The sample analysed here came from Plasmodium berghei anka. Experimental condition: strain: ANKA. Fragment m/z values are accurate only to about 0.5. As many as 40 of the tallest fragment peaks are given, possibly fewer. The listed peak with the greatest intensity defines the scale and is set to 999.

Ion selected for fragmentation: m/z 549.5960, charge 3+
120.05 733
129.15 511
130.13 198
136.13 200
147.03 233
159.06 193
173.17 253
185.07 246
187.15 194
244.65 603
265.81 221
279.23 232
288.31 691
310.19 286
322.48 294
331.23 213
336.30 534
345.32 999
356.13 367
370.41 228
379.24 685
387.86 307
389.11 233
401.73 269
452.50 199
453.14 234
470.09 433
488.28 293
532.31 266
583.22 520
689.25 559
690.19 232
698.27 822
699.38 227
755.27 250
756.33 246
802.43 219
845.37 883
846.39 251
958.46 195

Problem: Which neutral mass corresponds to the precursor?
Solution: First m/z − 1.00728, then × 3: 1645.766 Da.

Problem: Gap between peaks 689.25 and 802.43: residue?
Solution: The peaks are 113.18 apart, matching leucine or isoleucine (L/I) with residue mass 113.08.

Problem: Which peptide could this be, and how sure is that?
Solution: HVHNSNIFDIC[+57.0215]YK
Conf.: 99%

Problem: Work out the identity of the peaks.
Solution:
- immonium F, 120.05
- y1-H2O, 129.15
- immonium Y, 136.13
- y1, 147.03
- b4 2+, 244.65
- b5 2+, 288.31
- y2, 310.19
- b6-H2O 2+, 336.30
- b6 2+, 345.32
- b7 2+, 401.73
- y3-NH3, 453.14
- y3, 470.09
- b4, 488.28
- y4, 583.22
- b6, 689.25
- b6 isotope, 690.19
- y5, 698.27
- y5 isotope, 699.38
- y12 2+, 755.27
- b7, 802.43
- y6, 845.37
- y6 isotope, 846.39
- y7, 958.46